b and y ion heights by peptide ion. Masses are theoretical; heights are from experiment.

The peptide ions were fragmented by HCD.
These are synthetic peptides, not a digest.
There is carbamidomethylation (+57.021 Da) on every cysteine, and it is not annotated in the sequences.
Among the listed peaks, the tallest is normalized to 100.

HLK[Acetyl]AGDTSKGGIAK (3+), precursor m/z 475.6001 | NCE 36
126.0788	3	b2(2+)
147.1128	72	y1
211.1315	15	b3(2+)
218.1499	48	y2
246.6501	6	b4(2+)
251.1503	100	b2
275.1608	2	b5(2+)
287.1896	7	y6(2+)
330.7056	8	y7(2+)
331.2340	3	y3
381.2294	15	y8(2+)
383.1981	6	b7(2+)
388.2554	8	y4
421.2558	51	b3
445.2769	79	y5
492.2929	31	b4
502.7722	6	y11(2+)
519.2723	5	b10(2+)
547.7831	22	b11(2+)
549.3143	23	b5
573.3719	33	y6
587.8250	15	y12(2+)
604.3251	2	b12(2+)
644.3670	2	y13(2+)
660.4039	31	y7
664.3413	54	b6
761.4516	12	y8
765.3890	16	b7
852.4210	18	b8
933.5000	21	y10
1004.5371	22	y11

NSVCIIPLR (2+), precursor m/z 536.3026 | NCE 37
175.1190	20	y1
202.0822	25	b2
288.2030	2	y2
301.1506	17	b3
385.2558	50	y3
461.1813	3	b4
498.3398	42	y4
611.4239	42	y5
771.4545	100	y6
870.5229	25	y7
957.5550	2	y8

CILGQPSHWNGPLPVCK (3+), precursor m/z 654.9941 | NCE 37
147.1128	26	y1
274.1220	62	b2
307.1435	100	y2
387.2061	11	b3
406.2119	9	y3
444.2275	3	b4
503.2646	98	y4
604.3057	10	y10(2+)
616.3487	4	y5
696.3481	17	y12(2+)
713.4014	7	y6
770.4229	20	y7
788.8881	5	y14(2+)
845.4301	7	y15(2+)
884.4658	19	y8
1070.5452	17	y9
1079.5092	3	b9
1207.6041	4	y10
1294.6361	3	y11
1391.6888	10	y12

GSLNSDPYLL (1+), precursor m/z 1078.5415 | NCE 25
245.1860	5	y2
372.1878	4	b4
408.2493	4	y3
505.3021	100	y4
574.2467	18	b6
620.3290	11	y5
671.2995	4	b7
821.4039	4	y7
834.3629	33	b8
947.4469	60	b9

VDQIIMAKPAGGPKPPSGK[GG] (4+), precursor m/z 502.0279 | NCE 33
215.1026	59	b2
261.1557	40	y1
300.1610	11	y5(2+)
318.1772	13	y2
343.1612	100	b3
405.2092	5	y3
412.7349	11	y7(2+)
441.2456	5	y8(2+)
456.2453	21	b4
502.2620	35	y4
517.2888	10	y15(3+)
553.8013	37	y11(2+)
569.3293	5	b5
599.3148	66	y5
617.8488	27	y12(2+)
653.3673	27	y13(2+)
718.8876	75	y14(2+)
752.4213	5	b15(2+)
775.4296	46	y15(2+)
824.4625	17	y7
831.9716	16	y16(2+)
881.4839	15	y8
938.5054	20	y9
953.5144	6	y18(2+)
1009.5425	12	y10
1106.5953	81	y11

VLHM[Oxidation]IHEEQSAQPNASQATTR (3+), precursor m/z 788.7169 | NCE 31
175.1190	2	y1
213.1598	2	b2
350.2187	2	b3
374.2021	1	b6(2+)
377.2143	2	y3
438.7234	2	b7(2+)
448.2514	5	y4
473.2411	20	y9(2+)
497.2541	3	b4
503.2448	5	b8(2+)
567.2740	15	b9(2+)
576.3100	4	y5
610.7900	14	b10(2+)
646.3086	9	b11(2+)
663.3420	11	y6
710.3379	10	b12(2+)
734.3792	11	y7
747.3970	2	b6
848.4221	11	y8
876.4396	4	b7
945.4749	100	y9
1005.4822	7	b8
1073.5334	8	y10
1133.5408	4	b9
1144.5706	4	y11
1231.6025	2	y12
1291.6100	2	b11
1419.6686	6	b12

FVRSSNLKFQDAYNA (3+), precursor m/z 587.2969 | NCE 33
204.0979	56	y2
247.1441	8	b2
367.1612	5	y3
403.2452	15	b3
466.7693	8	b8(2+)
490.2773	5	b4
540.3035	21	b9(2+)
577.3093	5	b5
604.3328	46	b10(2+)
661.8462	100	b11(2+)
691.3522	31	b6
697.3647	54	b12(2+)
778.8964	13	b13(2+)
804.4363	92	b7
835.9179	5	b14(2+)
932.5312	31	b8

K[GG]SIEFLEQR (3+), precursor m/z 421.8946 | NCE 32
175.1190	19	y1
273.1557	6	y4(2+)
303.1775	56	y2
330.1772	14	b2
346.6899	2	y5(2+)
432.2201	100	y3
443.2613	24	b3
545.3042	62	y4
572.3038	25	b4
692.3726	49	y5
719.3723	24	b5
821.4152	18	y6
934.4993	1	y7

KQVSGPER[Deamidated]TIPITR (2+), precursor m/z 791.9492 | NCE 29
175.1190	15	y1
257.1608	19	b2
276.1666	5	y2
356.2292	43	b3
443.2613	16	b4
486.3035	100	y4
500.2827	16	b5
599.3875	20	y5
700.4352	46	y6
726.3781	7	b7
727.9017	16	y13(2+)
857.5203	14	y7
1083.6157	37	y9
1097.5950	48	b10
1140.6372	38	y10
1227.6692	78	y11
1326.7375	61	y12
1454.7961	19	y13

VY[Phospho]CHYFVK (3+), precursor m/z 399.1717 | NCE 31
147.1128	100	y1
197.1284	2	y3(2+)
246.1812	32	y2
320.6011	12	b4(2+)
343.1053	13	b2
347.1896	13	y5(2+)
393.2496	21	y3
402.1328	12	b5(2+)
427.2049	17	y6(2+)
503.1360	9	b3
548.7197	40	y7(2+)
556.3130	25	y4
640.1949	42	b4
693.3719	18	y5
803.2582	12	b5
853.4025	2	y6
950.3267	16	b6

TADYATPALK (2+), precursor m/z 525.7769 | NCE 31
147.1128	6	y1
173.0921	73	b2
260.1969	8	y2
288.1190	49	b3
331.2340	2	y3
382.2211	4	y7(2+)
428.2867	73	y4
451.1823	7	b4
522.2195	1	b5
529.3344	28	y5
600.3715	47	y6
763.4349	40	y7
878.4618	100	y8
949.4989	11	y9

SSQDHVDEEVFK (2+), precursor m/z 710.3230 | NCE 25
147.1128	56	y1
175.0713	7	b2
294.1812	100	y2
303.1299	3	b3
393.2496	28	y3
418.1569	20	b4
501.7482	34	y8(2+)
514.2018	14	b9(2+)
522.2922	21	y4
555.2158	38	b5
559.2617	19	y9(2+)
563.7360	9	b10(2+)
623.2910	45	y10(2+)
637.2702	3	b11(2+)
651.3348	34	y5
654.2842	49	b6
666.8069	39	y11(2+)
766.3618	56	y6
769.3111	34	b7
865.4302	46	y7
898.3537	21	b8
1002.4891	40	y8
1027.3964	57	b9
1117.5160	33	y9
1126.4647	93	b10
1245.5746	6	y10
1273.5331	41	b11